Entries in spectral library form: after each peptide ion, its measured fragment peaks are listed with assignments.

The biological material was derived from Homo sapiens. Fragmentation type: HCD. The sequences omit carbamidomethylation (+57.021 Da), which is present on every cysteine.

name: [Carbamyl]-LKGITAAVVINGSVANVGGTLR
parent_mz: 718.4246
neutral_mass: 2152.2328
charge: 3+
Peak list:
1356.788, int 27
1339.769, int 26
1259.745, int 27
1257.719, int 152
1250.724, int 54 b13-NH3
1249.730, int 45 b13-H2O
1241.687, int 70 y13-NH3 13C
1240.688, int 67 y13-NH3
1223.652, int 26
1182.527, int 22
1155.596, int 24
1144.628, int 476 y12
1127.594, int 159 y12-NH3
1126.620, int 52
1123.681, int 68 b11
1110.590, int 25
1030.583, int 490 y11
1026.651, int 29
1013.564, int 50
1009.635, int 215 b10
981.642, int 77 a10
973.560, int 184 y10
955.533, int 28 y10-H2O
928.437, int 71
927.431, int 69
896.548, int 885 b9
886.530, int 283
868.557, int 171 a9
846.844, int 24
825.984, int 23 b17++
801.399, int 58
797.478, int 999 b8
787.456, int 928 y8
770.477, int 72
769.483, int 141
738.430, int 53
716.417, int 403 y7
712.394, int 24
698.408, int 542 b7
675.309, int 162
670.411, int 46
641.387, int 58
627.366, int 93
625.865, int 78 b13-NH3++
625.367, int 53 b13-H2O++
616.854, int 25
615.321, int 208
602.373, int 170 y6
590.852, int 146 b12++
562.342, int 27 b11++
556.331, int 26
555.321, int 24
544.330, int 22
507.224, int 27
505.319, int 81 b10++
503.303, int 468 y5
500.292, int 232
482.283, int 46
479.233, int 25
448.777, int 268 b9++
446.279, int 71 y4
434.782, int 25
429.217, int 25
399.242, int 355 b8++
385.242, int 89
371.247, int 265 y3-H2O
369.724, int 52
355.167, int 26
354.220, int 22
354.180, int 25
349.707, int 158 b7++
340.166, int 52
337.158, int 30
335.710, int 58
331.204, int 52
329.199, int 28
326.153, int 56
288.207, int 25 y2
283.149, int 72
253.123, int 60
244.133, int 24
241.097, int 73
228.138, int 74
217.087, int 150
213.163, int 24
209.108, int 21
189.090, int 147
185.168, int 60
175.122, int 212 y1
172.075, int 25
171.116, int 56
159.095, int 77
159.080, int 26
154.053, int 50
143.120, int 28
136.078, int 382
130.068, int 29
129.105, int 59
120.083, int 132
110.074, int 47
$$$$
Probability: 99%

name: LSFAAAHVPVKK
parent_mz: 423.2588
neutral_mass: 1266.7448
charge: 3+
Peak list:
1008.562, int 36
939.545, int 27
920.571, int 222 y9
880.468, int 101
849.533, int 230 y8
793.440, int 91
778.497, int 256 y7
774.463, int 40
732.380, int 73
707.458, int 302 y6
703.431, int 31
684.349, int 322
666.339, int 31
656.352, int 53
648.373, int 175
647.347, int 41
646.369, int 36
644.361, int 32
619.296, int 90
597.317, int 282
593.307, int 30
586.271, int 48
585.356, int 29
585.281, int 165
582.831, int 79
579.354, int 29
577.840, int 999 y11++
575.332, int 26
570.402, int 224 y5
569.327, int 102 y11-NH3++
568.833, int 75 y11-H2O++
567.266, int 28
560.320, int 56
557.284, int 58
551.321, int 25
546.291, int 28
534.324, int 879 y10++
530.263, int 25
525.818, int 40
525.316, int 36
498.248, int 163
471.330, int 895 y4
470.253, int 70
460.789, int 580 y9++
453.321, int 59 y4-H2O
451.783, int 37
450.248, int 184
448.293, int 41
448.223, int 31
433.258, int 30 internal HVPV
430.211, int 27
425.270, int 319 y8++
420.224, int 26
389.752, int 124 y7++
379.211, int 102 internal AAHV
377.183, int 70 internal SFAA
361.188, int 26 internal FAAA
359.172, int 34
354.234, int 148 y6++
351.177, int 64 internal AAAH
349.684, int 30 b7++
345.222, int 29
343.235, int 38
339.205, int 35
330.184, int 48 b3-H2O
325.224, int 163 internal PVK
324.691, int 108
316.131, int 25
308.173, int 68 internal AHV
306.146, int 192 internal SFA
293.180, int 101
290.151, int 137 internal FAA
288.136, int 29 internal SFA-H2O
280.141, int 87 internal AAH
275.209, int 235 y2
257.198, int 70 y2-H2O
237.135, int 50 internal HV
235.108, int 255 internal SF
219.114, int 181 internal FA
209.140, int 33 internal HV-CO
209.104, int 38 internal AH
207.114, int 405 internal SF-CO
201.124, int 470 b2
199.181, int 53
199.145, int 44
197.130, int 49 internal VP
191.118, int 135 internal FA-CO
173.129, int 660 a2
171.150, int 93
169.134, int 32 internal VP-CO
155.118, int 94
147.113, int 410 y1
144.081, int 34
143.082, int 31 internal AA
130.087, int 206 y1-NH3
129.103, int 600 y1-H2O
128.108, int 37
125.108, int 86
120.081, int 465 Imm-F
110.072, int 135 Imm-H
$$$$
Probability: 99%

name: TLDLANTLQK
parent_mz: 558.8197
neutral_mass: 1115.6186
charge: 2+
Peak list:
1092.295, int 11
902.497, int 164 y8
884.487, int 13 y8-H2O
787.791, int 11
787.474, int 46 y7
674.386, int 151 y6
610.314, int 11
603.349, int 57 y5
515.255, int 13
500.283, int 10
497.236, int 14
489.305, int 19 y4
452.787, int 12
400.222, int 11 internal LANT
388.257, int 18 y3
383.191, int 11
372.998, int 10
330.167, int 167 b3
312.157, int 14 b3-H2O
288.205, int 60
287.136, int 16 internal ANT
284.010, int 21
275.172, int 34 y2
258.145, int 63 y2-NH3
257.161, int 12 y2-H2O
245.078, int 16
242.151, int 11 internal LQ
240.135, int 11
239.151, int 10
229.119, int 43 internal LD
216.099, int 15 internal NT
215.140, int 202 b2
215.120, int 13
213.994, int 16
201.124, int 65 internal LD-CO
197.130, int 12 b2-H2O
187.145, int 999 a2
183.150, int 13
183.114, int 11
175.120, int 57
169.135, int 13
159.077, int 19
157.135, int 12
147.114, int 46 y1
143.119, int 79
142.124, int 35
136.077, int 18
130.087, int 36 y1-NH3
129.103, int 103 y1-H2O
120.082, int 41
110.072, int 14
$$$$
Probability: 99%

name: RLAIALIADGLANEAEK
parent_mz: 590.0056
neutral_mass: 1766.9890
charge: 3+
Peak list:
1260.604, int 20
1017.494, int 50 y10
994.615, int 92 b10
946.448, int 62 y9
937.590, int 11 b9
929.442, int 10
831.425, int 94 y8
822.559, int 31 b8
794.562, int 11 a8
774.407, int 56 y7
768.431, int 11
751.521, int 214 b7
723.527, int 95 a7
661.318, int 361 y6
638.437, int 999 b6
610.442, int 227 a6
573.252, int 12 y5-NH3
525.353, int 370 b5
508.326, int 12 b5-NH3
497.358, int 66 a5
476.238, int 34 y4
458.229, int 33 y4-H2O
454.315, int 49 b4
426.322, int 20 a4
369.144, int 19
357.179, int 13 internal IADG
347.193, int 78 y3
341.231, int 13 b3
329.183, int 26 y3-H2O
315.131, int 50 internal ANE
311.172, int 56
300.156, int 30 internal IAD
298.106, int 24
297.121, int 20 internal ANE-H2O
286.142, int 26 internal DGL
276.157, int 28 y2
263.140, int 19
258.146, int 68 y2-H2O
246.157, int 136
244.094, int 95 internal NE
240.135, int 48
235.145, int 102
225.172, int 11
199.181, int 10
187.072, int 40 internal AD
186.089, int 40 internal AN
185.129, int 44 internal LA
175.120, int 11
159.077, int 10 internal AD-CO
157.135, int 36 internal LA-CO
147.113, int 61 y1
143.119, int 32
141.067, int 26
136.076, int 112
130.087, int 54 y1-NH3
129.103, int 53 y1-H2O
$$$$
Probability: 99%